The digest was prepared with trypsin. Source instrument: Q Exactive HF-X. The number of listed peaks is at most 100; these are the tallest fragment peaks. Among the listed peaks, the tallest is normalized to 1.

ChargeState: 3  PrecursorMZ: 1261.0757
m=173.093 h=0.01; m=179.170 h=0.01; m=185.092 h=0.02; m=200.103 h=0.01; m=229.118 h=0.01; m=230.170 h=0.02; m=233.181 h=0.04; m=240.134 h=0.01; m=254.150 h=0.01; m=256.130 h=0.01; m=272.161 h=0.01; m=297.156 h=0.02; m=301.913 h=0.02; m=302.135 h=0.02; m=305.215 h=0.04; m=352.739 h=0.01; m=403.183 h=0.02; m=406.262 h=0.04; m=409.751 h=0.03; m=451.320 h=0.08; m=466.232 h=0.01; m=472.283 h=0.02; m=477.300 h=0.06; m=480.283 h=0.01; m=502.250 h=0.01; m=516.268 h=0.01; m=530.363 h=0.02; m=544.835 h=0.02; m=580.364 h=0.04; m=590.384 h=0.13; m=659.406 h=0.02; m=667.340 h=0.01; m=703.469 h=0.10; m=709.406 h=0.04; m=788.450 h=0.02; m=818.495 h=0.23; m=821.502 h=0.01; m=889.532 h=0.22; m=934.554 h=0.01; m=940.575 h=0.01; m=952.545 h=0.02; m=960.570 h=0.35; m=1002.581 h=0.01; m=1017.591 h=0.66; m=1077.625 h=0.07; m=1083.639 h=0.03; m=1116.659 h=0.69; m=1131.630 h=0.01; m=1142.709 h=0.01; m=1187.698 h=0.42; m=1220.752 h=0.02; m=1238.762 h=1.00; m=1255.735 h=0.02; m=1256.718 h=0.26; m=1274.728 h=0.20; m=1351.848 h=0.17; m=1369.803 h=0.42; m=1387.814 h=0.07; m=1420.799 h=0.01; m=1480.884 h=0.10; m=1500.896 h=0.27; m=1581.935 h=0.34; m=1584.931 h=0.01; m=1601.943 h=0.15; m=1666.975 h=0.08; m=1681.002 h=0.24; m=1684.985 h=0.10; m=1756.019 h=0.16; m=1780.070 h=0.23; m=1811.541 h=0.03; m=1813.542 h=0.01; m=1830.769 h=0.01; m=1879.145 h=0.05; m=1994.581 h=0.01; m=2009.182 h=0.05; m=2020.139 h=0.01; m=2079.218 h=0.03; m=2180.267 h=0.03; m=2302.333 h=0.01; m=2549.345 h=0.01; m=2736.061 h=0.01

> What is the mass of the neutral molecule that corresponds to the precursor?
Neutral mass: 3780.205 Da; formula: (m/z − 1.00728) × 3.

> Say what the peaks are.
* 451.320 = y1
* 580.364 = y2
* 709.406 = y3
* 1238.762 = y5
* 1351.848 = y6
* 1480.884 = y7
* 1581.935 = y8
* 1681.002 = y9
* 1780.070 = y10
* 1879.145 = y11
* 2079.218 = y13
* 2180.267 = y14
* 406.262 = b1
* 477.300 = b2
* 590.384 = b3
* 703.469 = b4
* 818.495 = b5
* 889.532 = b6
* 960.570 = b7
* 1017.591 = b8
* 1116.659 = b9
* 1187.698 = b10
* 1274.728 = b11
* 1387.814 = b12
* 1500.896 = b13
* 1601.943 = b14
* 1220.752 = y5-H2O
* 1256.718 = b11-H2O
* 1369.803 = b12-H2O
* 1684.985 = b15-H2O
* 1756.019 = b16-H2O
* 173.093 = int TA
* 200.103 = int AAG
* 229.118 = int LD
* 254.150 = int ASL-H2O
* 272.161 = int ASL
* 302.135 = int TAE
* 403.183 = int TTAE
* 530.363 = int PK(+304.21)
* 659.406 = int PK(+304.21)E
* 788.450 = int PK(+304.21)EE
* 305.215 = whole tag

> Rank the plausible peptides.
(+304.21)-TALLDAAGVASLLTTAEVVVTEIPK(+304.21)EEK(+304.21)
Estimated probability: 99%

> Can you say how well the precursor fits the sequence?
The m/z calculates to 1261.0725, so the error is +2.5 ppm.